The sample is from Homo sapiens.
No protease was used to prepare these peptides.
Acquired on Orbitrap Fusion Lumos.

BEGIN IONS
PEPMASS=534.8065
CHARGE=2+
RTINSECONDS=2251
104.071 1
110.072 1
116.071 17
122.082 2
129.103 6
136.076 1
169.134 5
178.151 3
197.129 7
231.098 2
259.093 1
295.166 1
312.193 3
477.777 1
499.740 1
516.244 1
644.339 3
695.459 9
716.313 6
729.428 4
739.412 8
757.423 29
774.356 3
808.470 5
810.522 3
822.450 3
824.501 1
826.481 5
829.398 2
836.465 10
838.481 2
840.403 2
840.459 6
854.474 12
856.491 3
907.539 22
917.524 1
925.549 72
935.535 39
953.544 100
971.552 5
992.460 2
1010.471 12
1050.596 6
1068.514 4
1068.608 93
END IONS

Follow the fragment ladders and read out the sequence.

The neutral mass of the precursor (m/z 534.8065, 2+) is 1067.598 Da.

y ions, from the C-terminus, starting at water plus a proton (19.018):
y1 116.071: +97.053 = P
y3 312.193: +196.122 = a gap consistent with P + V
y? 810.522: +498.329 = an open gap
Step from the last y ion to MH+: 258.08 = a mass that would fit E + E

b fragments, read from the N-terminus, starting with one proton (1.007):
b2 259.093: +258.086 = a mass that would fit E + E
b4 516.244: +257.151 = a gap consistent with E + K, or R + T
b5 644.339: +128.095 = K
b6 757.423: +113.084 = L/I
b7 854.474: +97.051 = P
b8 953.544: +99.070 = V
Delta mass, final b ion to full peptide (MH+ minus water): 97.05 = P

Sequence with mass gaps: <gap 258.086><gap 257.151>KLPVP. L = Leu or Ile.

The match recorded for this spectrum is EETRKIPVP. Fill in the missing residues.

EE weighs 258.085, for the gap of 258.086.
TR weighs 257.149, for the gap of 257.151.
Calculated mass 1067.598 Da; observed 1067.598 Da.

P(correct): 0.99
Peak identities:
116.071 → y1
197.129 → y2-H2O
231.098 → a2
259.093 → b2
312.193 → y3
516.244 → b4
644.339 → b5
729.428 → a6
739.412 → b6-H2O
757.423 → b6
810.522 → y7
826.481 → a7
836.465 → b7-H2O
854.474 → b7
925.549 → a8
935.535 → b8-H2O
953.544 → b8
1068.608 → precursor